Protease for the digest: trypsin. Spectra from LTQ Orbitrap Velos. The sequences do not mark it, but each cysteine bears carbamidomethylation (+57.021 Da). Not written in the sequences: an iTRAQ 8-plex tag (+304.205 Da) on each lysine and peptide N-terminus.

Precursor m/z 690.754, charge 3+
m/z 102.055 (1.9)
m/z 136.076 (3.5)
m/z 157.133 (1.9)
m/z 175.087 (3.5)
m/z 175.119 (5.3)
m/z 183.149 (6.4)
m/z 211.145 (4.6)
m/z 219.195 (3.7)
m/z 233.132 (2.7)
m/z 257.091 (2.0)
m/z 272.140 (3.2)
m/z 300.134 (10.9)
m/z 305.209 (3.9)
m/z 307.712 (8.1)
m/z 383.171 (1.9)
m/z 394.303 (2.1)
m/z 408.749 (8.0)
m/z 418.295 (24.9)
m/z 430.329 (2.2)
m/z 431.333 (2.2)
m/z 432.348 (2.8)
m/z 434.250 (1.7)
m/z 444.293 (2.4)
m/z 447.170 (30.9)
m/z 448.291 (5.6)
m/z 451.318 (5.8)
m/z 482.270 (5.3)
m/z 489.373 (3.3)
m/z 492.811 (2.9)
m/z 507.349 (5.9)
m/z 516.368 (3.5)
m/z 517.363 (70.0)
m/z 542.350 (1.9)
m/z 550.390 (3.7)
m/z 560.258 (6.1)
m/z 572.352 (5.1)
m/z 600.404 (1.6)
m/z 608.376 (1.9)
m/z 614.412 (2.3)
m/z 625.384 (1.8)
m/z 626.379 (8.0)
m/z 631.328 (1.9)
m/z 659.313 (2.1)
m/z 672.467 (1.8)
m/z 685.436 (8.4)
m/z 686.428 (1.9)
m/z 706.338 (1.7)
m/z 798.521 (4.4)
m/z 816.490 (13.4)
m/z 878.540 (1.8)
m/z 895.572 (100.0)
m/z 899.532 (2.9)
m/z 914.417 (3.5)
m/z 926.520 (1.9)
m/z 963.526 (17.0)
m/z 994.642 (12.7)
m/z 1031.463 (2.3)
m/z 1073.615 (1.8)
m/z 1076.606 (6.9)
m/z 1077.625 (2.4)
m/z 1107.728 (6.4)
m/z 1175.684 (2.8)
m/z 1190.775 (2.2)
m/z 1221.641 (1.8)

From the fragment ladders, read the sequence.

Precursor m/z 690.754 at 3+ works out to 2069.240 Da neutral mass.

Start at 19.018 (water plus a proton) and follow the y series from the C-terminus:
y1 175.119: +156.101 = R
y(n) 444.293: +269.174 = perhaps L/I + R (order unknown)
y(n) 572.352: +128.059 = Q
y(n) 685.436: +113.084 = L/I
y(n) 798.521: +113.085 = L/I
y(n) 895.572: +97.051 = P
y(n) 994.642: +99.070 = V
y(n) 1107.728: +113.086 = L/I
From the last y ion to the whole peptide (MH+): 962.52 = a gap, not read here

b ladder from the N-terminus, baseline proton = 1.007:
b1 418.295: +417.288 = L/I with the terminal +304.21
b2 517.363: +99.068 = V
b3 614.412: +97.049 = P
b(n) 816.490: +202.078 = perhaps A + M, or D + S, or T + T (order unknown)
b(n) 963.526: +147.036 = M(+15.99)
b(n) 1076.606: +113.080 = L/I
b(n) 1175.684: +99.078 = V

What the steps support is LVP[gap 202.078]M(ox)LVPLLQ[gap 269.174]R; they leave the rest open. L = Leu or Ile.

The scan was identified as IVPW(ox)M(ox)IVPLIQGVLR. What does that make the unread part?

W(ox) accounts for the 202.078 gap (calc. 202.074).
GVL accounts for the 269.174 gap (calc. 269.174).
Peptide mass: 2069.238 Da (calculated).

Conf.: fairly high
Assignments:
| m/z | ion |
|---|---|
| 175.119 | y1 |
| 183.149 | PL-CO internal |
| 211.145 | PL internal |
| 272.140 | PW(ox)-CO internal |
| 300.134 | PW(ox) internal |
| 418.295 | b1 |
| 444.293 | y4 |
| 447.170 | PW(ox)M(ox) internal |
| 448.291 | y8(2+) |
| 489.373 | a2 |
| 517.363 | b2 |
| 560.258 | PW(ox)M(ox)I internal |
| 572.352 | y5 |
| 608.376 | PLIQGV internal |
| 614.412 | b3 |
| 685.436 | y6 |
| 798.521 | y7 |
| 816.490 | b4 |
| 878.540 | y8-NH3 |
| 895.572 | y8 |
| 899.532 | b5-CH4SO |
| 963.526 | b5 |
| 994.642 | y9 |
| 1076.606 | b6 |
| 1107.728 | y10 |
| 1175.684 | b7 |